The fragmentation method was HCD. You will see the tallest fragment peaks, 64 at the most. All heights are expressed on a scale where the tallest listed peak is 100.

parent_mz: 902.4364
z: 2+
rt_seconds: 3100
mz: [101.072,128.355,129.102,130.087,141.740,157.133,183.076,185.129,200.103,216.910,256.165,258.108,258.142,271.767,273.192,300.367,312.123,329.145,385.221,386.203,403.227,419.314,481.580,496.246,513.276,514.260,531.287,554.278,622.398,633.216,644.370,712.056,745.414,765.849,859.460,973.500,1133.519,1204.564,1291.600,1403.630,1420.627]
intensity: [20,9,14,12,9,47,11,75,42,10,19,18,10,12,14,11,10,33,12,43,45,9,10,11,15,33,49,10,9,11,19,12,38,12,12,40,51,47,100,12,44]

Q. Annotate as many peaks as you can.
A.
mz,ion
101.072,Q immonium
129.102,y1-18
130.087,y1-17
157.133,a2
185.129,b2
200.103,int AQ
256.165,b3
258.108,int QE
258.142,y2-17
329.145,int AQE
386.203,y3-17
403.227,y3
496.246,b5-17
513.276,y4-18
514.260,y4-17
531.287,y4
644.370,y5
745.414,y6
765.849,y13-18(2+)
859.460,y7
973.500,y8
1133.519,y9
1204.564,y10
1291.600,y11
1403.630,y12-17
1420.627,y12

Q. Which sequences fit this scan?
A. ALAQESAC[Carbamidomethyl]NNTLQQQK [99%]

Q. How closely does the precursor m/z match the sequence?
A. With a calculated m/z of 902.4363, the error comes to +0.1 ppm.

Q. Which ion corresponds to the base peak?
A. m/z 1291.600 is due to y11, that is, the last 11 residues (SACNNTLQQQK), charge 1+.

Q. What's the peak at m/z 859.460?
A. m/z 859.460 = y7; the last 7 residues (NTLQQQK), charge 1+.

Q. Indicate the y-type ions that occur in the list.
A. y3, y4, y5, y6, y7, y8, y9, y10, y11 and y12.